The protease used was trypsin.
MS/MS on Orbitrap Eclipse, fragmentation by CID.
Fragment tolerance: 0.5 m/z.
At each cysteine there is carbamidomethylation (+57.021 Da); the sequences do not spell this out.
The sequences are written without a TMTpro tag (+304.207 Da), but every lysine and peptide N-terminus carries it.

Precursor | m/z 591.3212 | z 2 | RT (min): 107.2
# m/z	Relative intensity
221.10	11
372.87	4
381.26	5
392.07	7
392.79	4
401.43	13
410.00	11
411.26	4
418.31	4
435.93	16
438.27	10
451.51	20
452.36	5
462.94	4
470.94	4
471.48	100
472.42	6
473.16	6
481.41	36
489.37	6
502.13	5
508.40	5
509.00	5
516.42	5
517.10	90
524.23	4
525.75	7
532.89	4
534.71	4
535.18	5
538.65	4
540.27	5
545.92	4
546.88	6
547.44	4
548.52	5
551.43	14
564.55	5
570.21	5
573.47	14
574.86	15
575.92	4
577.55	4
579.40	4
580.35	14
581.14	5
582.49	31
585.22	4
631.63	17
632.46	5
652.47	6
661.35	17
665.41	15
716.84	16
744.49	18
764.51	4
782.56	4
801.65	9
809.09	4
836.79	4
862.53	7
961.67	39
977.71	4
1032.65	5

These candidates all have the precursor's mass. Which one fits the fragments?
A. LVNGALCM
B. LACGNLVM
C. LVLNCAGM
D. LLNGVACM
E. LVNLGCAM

Answer: E
Count of matched b and y ions: 7 for A, 5 for B, 7 for C, 5 for D and 13 for E.

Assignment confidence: confident, 99%
What each peak is:
mz,ion
961.67,b6
582.49,prec-H2O²⁺
744.49,b4
631.63,b3
665.41,y6
551.43,y5
221.10,y2
438.27,y4
801.65,b5
489.37,a2
381.26,y3
1032.65,b7
632.46,b3+i
764.51,y7
418.31,b1